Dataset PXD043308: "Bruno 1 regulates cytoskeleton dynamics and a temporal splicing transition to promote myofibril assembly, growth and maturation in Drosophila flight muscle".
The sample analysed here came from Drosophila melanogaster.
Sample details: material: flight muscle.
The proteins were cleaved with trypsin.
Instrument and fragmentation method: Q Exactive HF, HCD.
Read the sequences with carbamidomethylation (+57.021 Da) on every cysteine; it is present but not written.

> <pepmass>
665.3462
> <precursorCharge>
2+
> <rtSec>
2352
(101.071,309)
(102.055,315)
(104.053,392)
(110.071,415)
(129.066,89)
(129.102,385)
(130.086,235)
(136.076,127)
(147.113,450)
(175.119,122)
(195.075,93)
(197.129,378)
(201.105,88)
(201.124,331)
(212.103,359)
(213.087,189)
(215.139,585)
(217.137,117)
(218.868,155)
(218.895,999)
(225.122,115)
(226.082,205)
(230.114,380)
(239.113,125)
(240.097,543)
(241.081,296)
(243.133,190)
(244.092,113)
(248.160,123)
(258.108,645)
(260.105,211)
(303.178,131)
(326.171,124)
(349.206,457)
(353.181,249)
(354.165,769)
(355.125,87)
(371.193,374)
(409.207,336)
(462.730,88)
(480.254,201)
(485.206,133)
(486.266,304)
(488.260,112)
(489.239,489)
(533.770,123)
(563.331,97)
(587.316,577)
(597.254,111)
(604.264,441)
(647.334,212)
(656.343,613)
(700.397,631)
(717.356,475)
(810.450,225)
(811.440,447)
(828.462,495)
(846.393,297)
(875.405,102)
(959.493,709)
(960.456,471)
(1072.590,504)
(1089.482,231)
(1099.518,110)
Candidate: QELMQLTHTTK
Assignment confidence: 99%
Modifications: none
Chemical formula: C56H96N16O19S
Share of listed intensity explained: 65%
Organism: Drosophila melanogaster
Annotated peaks:
- b3-NH3, 354.165
- y8, 959.493
- b2, 258.108
- y6, 700.397
- precursor-H2O++, 656.343
- int. LT, 215.139
- y5, 587.316
- b2-H2O, 240.097
- y9, 1072.590
- y7, 828.462
- y3, 349.206
- y1, 147.113
- y7-NH3, 811.440
- imm H, 110.071
- imm M, 104.053
- y1-H2O, 129.102
- a2, 230.114
- int. LT-H2O, 197.129
- b3, 371.193
- imm E, 102.055
- a1, 101.071
- y4, 486.266
- b2-NH3, 241.081
- b3-H2O, 353.181
- y1-NH3, 130.086
- y7-H2O, 810.450
- int. MQ, 260.105
- y8++, 480.254
- int. EL, 243.133
- b4-NH3, 485.206
- int. TH, 239.113
- y2, 248.160
- int. EL-H2O, 225.122